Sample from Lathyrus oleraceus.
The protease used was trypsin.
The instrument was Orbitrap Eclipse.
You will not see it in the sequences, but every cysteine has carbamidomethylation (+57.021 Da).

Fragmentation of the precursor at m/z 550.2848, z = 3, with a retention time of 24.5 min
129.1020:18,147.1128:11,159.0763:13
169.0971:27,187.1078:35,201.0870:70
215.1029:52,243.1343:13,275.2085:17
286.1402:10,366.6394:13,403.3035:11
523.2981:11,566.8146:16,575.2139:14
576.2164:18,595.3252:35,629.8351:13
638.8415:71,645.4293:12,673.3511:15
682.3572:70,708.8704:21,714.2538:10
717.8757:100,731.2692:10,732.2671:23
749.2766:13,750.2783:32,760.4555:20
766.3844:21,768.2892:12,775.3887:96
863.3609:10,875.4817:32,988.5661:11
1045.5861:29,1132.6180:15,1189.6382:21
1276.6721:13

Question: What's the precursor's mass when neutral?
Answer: First m/z − 1.00728, then × 3: 1647.833 Da.

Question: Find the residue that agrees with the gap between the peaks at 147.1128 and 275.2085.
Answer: The two peaks differ by 128.0957; this matches lysine (K), residue mass 128.0950.

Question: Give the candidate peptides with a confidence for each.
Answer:
* VDASSGSGLDDELKKK, very strong, 99%

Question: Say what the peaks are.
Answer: 147.1128: y1 | 275.2085: y2 | 403.3035: y3 | 645.4293: y5 | 760.4555: y6 | 875.4817: y7 | 988.5661: y8 | 1045.5861: y9 | 523.2981: y9^2 | 1132.6180: y10 | 566.8146: y10^2 | 1189.6382: y11 | 595.3252: y11^2 | 1276.6721: y12 | 638.8415: y12^2 | 682.3572: y13^2 | 717.8757: y14^2 | 775.3887: y15^2 | 215.1029: b2 | 286.1402: b3 | 129.1020: y1-18 | 629.8351: y12-18^2 | 673.3511: y13-18^2 | 708.8704: y14-18^2 | 766.3844: y15-18^2 | 187.1078: a2 | 159.0763: internal AS | 243.1343: internal EL

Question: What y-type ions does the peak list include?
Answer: y1, y2, y3, y5, y6, y7, y8, y9, y10, y11, y12, y13, y14 and y15.

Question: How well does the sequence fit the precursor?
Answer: From the calculated m/z, 550.2845, an error of +0.6 ppm follows.

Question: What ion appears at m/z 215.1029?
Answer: m/z 215.1029 corresponds to b2, i.e. the first 2 residues (VD), charge 1+.

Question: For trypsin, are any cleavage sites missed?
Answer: 2 missed, following K14 and K15.